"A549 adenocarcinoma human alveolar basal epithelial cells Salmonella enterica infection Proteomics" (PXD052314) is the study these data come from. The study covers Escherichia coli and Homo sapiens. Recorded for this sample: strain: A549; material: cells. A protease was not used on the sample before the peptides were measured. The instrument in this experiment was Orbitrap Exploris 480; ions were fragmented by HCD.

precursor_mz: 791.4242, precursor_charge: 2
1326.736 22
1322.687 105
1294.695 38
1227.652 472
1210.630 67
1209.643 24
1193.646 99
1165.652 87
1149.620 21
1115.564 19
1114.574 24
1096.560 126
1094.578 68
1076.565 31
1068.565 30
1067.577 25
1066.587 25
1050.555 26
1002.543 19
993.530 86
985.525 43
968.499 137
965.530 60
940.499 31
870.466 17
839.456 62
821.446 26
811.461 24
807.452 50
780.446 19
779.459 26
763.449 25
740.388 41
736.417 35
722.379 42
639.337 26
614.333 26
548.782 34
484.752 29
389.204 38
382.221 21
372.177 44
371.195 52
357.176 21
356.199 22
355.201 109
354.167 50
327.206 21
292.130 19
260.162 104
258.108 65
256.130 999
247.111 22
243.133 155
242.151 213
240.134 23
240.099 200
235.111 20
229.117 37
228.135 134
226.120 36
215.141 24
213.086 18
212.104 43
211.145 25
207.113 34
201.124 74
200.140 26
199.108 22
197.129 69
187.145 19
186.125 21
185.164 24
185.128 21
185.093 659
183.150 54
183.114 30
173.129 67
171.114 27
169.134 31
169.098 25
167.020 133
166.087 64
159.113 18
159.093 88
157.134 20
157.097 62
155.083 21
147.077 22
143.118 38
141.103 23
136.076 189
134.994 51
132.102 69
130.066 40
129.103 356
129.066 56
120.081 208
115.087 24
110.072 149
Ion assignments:
y1 +L: 132.102
y2 +Q: 260.162
y3 +E: 389.204
y8: 1002.543
y10 +PQ: 1227.652
y10²⁺: 614.333
b2 +[Acetyl]-AA: 185.093
b3 +A: 256.130
b4 +V: 355.201
b7 +PQR: 736.417
b8 +A: 807.452
b9 +W: 993.530
b10 +T: 1094.578
b11 +V: 1193.646
b12 +E: 1322.687
y2-H2O: 242.151
y2-NH3: 243.133
y3-H2O: 371.195
y3-NH3: 372.177
y10-H2O: 1209.643
y10-NH3: 1210.630
b10-H2O: 1076.565
a2: 157.097
a3: 228.135
a4: 327.206
a8: 779.459
a9: 965.530
a10: 1066.587
a11: 1165.652
a12: 1294.695
int(AV-CO): 143.118
int(VP-CO): 169.134
int(AV): 171.114
int(TV-CO): 173.129
int(TV-H2O): 183.114
int(VP): 197.129
int(TV): 201.124
int(PQ): 226.120
int(VE): 229.117
int(EQ-H2O): 240.099
int(EQ): 258.108
int(VEQ): 357.176
int(PQR): 382.221
int(PQRAW): 639.337
int(PQRAWT): 740.388
immonium W: 159.093
Potential peptides:
  [Acetyl]-AAAVPQRAWTVEQL (0.99)
PTMs: acetylation on the N-terminus | Calculated mass: 1580.8311 Da | Mass error: +1.7 ppm | Order not fixed by the main ion series: A1-A2, P5-Q6